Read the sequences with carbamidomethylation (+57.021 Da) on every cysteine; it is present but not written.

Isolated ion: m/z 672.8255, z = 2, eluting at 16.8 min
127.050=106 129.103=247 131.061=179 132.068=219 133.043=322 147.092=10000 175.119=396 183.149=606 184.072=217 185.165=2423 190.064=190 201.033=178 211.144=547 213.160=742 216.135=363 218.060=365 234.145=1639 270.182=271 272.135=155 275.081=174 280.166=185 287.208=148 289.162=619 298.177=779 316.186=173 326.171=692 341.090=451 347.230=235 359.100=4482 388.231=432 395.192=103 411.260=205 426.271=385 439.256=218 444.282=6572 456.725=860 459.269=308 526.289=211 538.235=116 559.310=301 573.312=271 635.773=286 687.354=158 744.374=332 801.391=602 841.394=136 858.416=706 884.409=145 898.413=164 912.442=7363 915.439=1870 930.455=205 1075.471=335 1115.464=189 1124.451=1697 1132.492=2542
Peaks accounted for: 175.119: y1; 289.162: y2; 388.231: y3; 459.269: y4; 573.312: y5; 687.354: y6; 744.374: y7; 801.391: y8; 858.416: y9; 915.439: y10; 1075.471: y11; 538.235: y11²⁺; 1132.492: y12; 213.160: b2; 270.182: b3; 272.135: y2-NH3; 841.394: y9-NH3; 898.413: y10-NH3; 1115.464: y12-NH3; 185.165: a2; 275.081: internal GCG; 133.043: imm C(cam)
Candidates, best first:
  VIGCGGGGNNAVNR (almost certain)
Calculated mass: 1343.6364 Da
Precursor mass error: +0.0 ppm
Matched intensity: 25%
Bonds covered: 12 of 13
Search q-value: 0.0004
Precursor neutral mass: 1343.636 Da
Residues the ladder does not order: V1-I2

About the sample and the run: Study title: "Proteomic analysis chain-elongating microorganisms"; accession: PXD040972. Conditions of this sample: organism: Clostridium kluyveri-dominated enrichment culture; material: cell pellet; medium: mineral medium. The digestion used trypsin. Mass spectrometer: Q Exactive. Fragmentation method: HCD.